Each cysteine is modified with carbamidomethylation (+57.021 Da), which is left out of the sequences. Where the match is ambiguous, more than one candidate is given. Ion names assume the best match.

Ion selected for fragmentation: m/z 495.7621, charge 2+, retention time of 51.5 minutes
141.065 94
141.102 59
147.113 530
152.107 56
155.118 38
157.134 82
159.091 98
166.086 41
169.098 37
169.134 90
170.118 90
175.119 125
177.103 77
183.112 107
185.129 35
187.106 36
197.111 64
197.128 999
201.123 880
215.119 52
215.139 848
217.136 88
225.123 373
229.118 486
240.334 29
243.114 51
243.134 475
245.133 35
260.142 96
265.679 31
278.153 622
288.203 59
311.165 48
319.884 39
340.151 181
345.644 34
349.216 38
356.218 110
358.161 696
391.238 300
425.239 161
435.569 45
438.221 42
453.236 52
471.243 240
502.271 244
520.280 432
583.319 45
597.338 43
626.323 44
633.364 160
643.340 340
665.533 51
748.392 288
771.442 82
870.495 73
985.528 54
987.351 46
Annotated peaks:
- y1, 147.11
- y2, 278.15
- y3, 391.24
- y4, 520.28
- y5, 633.36
- y6, 748.39
- b2, 243.13
- b3, 358.16
- b4, 471.24
- y2-H2O, 260.14
- y4-H2O, 502.27
- b2-H2O, 225.12
- b3-H2O, 340.15
- b4-H2O, 453.24
- a2, 215.14
- internal LD-CO, 201.12
- internal LM-CO, 217.14
- internal LD, 229.12
- internal LM, 245.13
- internal IEL, 356.22
Best hit: ELDIELMK 0.99
PTMs: none | Calculated mass: 989.5103 Da | Stretches of unproven order: E1-L2

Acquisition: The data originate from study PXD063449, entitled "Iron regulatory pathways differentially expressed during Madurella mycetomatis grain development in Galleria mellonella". Sample organism: Madurella mycetomatis. Sample details: strain: MM55; material: mycelia; treatment: iron limitation; time: 7 days; medium: iron-deplete yeast nitrogen base with glucose and glutamine, pH 6.5; extract: SDS lysate, FASP tryptic digest. The proteins underwent trypsin digestion. Note that the data were acquired on Q Exactive with HCD fragmentation.